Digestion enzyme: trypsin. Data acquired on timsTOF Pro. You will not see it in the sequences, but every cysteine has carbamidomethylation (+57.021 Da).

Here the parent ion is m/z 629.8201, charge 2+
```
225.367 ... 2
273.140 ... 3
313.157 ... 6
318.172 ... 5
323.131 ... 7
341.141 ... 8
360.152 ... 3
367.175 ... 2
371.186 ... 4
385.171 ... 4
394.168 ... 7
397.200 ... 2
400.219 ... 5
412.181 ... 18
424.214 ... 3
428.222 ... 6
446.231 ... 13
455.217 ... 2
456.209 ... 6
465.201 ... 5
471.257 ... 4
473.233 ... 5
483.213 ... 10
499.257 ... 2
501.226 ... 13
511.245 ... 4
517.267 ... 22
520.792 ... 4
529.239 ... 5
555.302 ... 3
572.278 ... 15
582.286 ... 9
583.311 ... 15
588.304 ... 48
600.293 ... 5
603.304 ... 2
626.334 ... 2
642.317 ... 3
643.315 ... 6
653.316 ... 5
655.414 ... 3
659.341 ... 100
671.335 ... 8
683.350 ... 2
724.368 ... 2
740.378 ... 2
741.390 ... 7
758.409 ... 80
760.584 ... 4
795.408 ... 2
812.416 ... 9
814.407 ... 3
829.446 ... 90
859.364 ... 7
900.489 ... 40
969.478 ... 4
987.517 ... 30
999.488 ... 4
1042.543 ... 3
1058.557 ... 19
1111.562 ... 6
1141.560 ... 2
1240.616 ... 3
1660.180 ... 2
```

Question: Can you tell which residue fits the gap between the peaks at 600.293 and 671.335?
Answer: Observed 71.042, residue mass 71.037, matched to alanine (A).

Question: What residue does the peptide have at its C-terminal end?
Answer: K, lysine.

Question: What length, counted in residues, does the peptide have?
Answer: Number of residues: 14.

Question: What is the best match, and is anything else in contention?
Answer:
1. EAASAAVAAAQNGK	99%

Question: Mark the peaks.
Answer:
318.172 y3
341.141 b4-H2O
412.181 b5-H2O
428.222 y4-H2O
446.231 y4
473.233 a6
483.213 b6-H2O
501.226 b6
517.267 y5
582.286 b7-H2O
588.304 y6
600.293 b7
642.317 y7-NH3
653.316 b8-H2O
659.341 y7
671.335 b8
741.390 y8-NH3
758.409 y8
812.416 y9-NH3
829.446 y9
900.489 y10
987.517 y11
1058.557 y12
1111.562 y13-H2O